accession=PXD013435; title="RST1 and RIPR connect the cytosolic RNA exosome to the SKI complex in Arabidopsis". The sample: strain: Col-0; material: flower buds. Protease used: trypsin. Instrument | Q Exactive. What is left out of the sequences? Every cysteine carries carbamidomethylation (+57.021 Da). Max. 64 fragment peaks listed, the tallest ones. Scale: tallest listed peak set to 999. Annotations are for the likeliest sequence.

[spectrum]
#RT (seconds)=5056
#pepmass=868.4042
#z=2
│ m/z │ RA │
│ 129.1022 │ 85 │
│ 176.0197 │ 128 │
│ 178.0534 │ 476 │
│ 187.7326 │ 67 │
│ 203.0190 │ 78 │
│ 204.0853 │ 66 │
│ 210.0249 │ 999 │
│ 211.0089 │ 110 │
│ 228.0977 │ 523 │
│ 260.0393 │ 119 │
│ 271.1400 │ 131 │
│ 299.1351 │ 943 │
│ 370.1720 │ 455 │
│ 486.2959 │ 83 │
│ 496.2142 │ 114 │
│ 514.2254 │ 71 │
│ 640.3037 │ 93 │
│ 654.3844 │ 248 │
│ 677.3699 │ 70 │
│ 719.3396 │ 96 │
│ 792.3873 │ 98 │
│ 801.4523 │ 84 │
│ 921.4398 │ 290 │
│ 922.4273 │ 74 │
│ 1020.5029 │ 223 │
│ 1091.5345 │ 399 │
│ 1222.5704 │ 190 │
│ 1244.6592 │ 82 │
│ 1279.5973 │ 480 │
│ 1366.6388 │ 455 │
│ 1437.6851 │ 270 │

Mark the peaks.
299.1351 = b3 | 228.0977 = b2 | 1279.5973 = y11 | 370.1720 = b4 | 1366.6388 = y12 | 1091.5345 = y9 | 921.4398 = y7 | 1437.6851 = y13 | 1020.5029 = y8 | 1222.5704 = y10 | 271.1400 = a3 | 496.2142 = b6-H2O | 792.3873 = y6 | 719.3396 = y13++ | 640.3037 = y11++ | 129.1022 = y1-H2O | 514.2254 = b6 | 677.3699 = y5

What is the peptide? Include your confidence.
1. (ac)-ANAASGMAVEDECKLK | confident

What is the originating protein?
Actin-depolymerizing factor 12 (ADF12, Q8LFH6), residues 2 to 17 (other genes whose proteins hold it: 1).

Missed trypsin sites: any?
The sequence shows 1: after K14.